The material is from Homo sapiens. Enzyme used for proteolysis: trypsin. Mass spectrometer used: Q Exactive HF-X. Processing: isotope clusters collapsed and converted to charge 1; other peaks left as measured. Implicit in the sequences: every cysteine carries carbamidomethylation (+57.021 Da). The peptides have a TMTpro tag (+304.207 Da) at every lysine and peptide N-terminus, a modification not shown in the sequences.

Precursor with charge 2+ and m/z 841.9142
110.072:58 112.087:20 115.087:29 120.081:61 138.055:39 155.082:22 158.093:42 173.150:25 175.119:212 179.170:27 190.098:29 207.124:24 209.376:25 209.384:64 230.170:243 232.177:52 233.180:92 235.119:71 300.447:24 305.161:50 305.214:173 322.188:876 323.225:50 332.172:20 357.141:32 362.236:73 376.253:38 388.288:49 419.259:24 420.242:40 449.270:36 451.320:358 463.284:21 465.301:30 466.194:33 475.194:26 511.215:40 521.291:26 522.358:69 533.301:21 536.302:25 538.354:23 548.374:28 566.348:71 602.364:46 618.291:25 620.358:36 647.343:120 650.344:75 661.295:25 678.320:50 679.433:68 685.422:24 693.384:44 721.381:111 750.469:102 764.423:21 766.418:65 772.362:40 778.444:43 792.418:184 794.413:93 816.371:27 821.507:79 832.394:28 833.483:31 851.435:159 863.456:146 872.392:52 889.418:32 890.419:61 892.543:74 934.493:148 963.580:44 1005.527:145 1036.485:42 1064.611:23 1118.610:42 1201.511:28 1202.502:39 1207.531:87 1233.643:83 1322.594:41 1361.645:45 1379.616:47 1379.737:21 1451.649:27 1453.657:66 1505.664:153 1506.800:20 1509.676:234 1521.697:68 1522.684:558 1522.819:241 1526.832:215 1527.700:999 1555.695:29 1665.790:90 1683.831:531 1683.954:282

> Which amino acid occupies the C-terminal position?
Arginine (R)

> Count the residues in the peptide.
The peptide has 15 residues.

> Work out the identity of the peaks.
112.087 -> Imm-R-NH3, 120.081 -> Imm-F, 158.093 -> y1-NH3, 175.119 -> y1, 305.161 -> y2-NH3, 305.214 -> intact tag, 322.188 -> y2, 357.141 -> internal-PGSN(deam), 362.236 -> b1, 419.259 -> b2, 511.215 -> internal-PGPGSN(deam), 533.301 -> b4, 647.343 -> b5, 661.295 -> y14^2+, 678.320 -> y6, 766.418 -> a6, 794.413 -> b6, 832.394 -> y8, 851.435 -> b7, 872.392 -> y9-NH3, 889.418 -> y9, 1036.485 -> y10, 1361.645 -> b13

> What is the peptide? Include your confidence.
GGGGNFGPGPGSN(deam)FR - 0.99

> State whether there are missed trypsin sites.
No, none.

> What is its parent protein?
Heterogeneous nuclear ribonucleoproteins A2/B1 (HNRNPA2B1, P22626), residues 214 to 228.

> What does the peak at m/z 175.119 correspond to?
The ion y1 accounts for m/z 175.119: the last residue (R), charge 1+.